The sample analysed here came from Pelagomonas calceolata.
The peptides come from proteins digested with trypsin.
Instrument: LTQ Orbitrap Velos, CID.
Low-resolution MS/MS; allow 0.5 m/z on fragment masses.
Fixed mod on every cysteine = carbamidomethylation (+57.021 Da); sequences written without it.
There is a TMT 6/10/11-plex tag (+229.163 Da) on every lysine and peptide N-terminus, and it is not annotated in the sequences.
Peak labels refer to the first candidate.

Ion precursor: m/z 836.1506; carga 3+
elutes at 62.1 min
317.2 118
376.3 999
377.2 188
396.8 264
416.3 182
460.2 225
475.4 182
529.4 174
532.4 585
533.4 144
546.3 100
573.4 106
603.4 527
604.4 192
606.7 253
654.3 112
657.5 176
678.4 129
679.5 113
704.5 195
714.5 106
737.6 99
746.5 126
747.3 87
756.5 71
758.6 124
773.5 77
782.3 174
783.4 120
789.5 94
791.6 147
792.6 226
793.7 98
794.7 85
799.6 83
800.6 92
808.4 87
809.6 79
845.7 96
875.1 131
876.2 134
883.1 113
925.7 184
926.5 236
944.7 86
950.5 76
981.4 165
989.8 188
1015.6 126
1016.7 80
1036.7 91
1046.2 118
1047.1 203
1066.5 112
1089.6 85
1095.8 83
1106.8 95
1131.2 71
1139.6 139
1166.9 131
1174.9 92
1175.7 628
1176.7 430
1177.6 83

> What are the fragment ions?
b1 317.2; y1 376.3; y1 13C 377.2; y4^2 396.8; b2 416.3; b3 529.4; y2 532.4; y2 13C 533.4; b4 657.5; y11^2 746.5; b5 758.6; y12^2 782.3; b14-H2O^2 791.6; y4 792.6; y4 13C 793.7; b14^2 800.6; b6 845.7; y14^2 875.1; y15^2 925.7; b7 944.7; y16^2 989.8; b8 1015.6; b8 13C 1016.7; y17^2 1046.2; y7-NH3 1089.6; y18^2 1095.8; y7 1106.8

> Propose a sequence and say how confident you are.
{"SVLQTSVAGQSLAQDFLRK": 0.99}

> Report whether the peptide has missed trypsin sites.
1 in total, after R18.

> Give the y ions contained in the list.
y1, y2, y4, y7, y11, y12, y14, y15, y16, y17 and y18.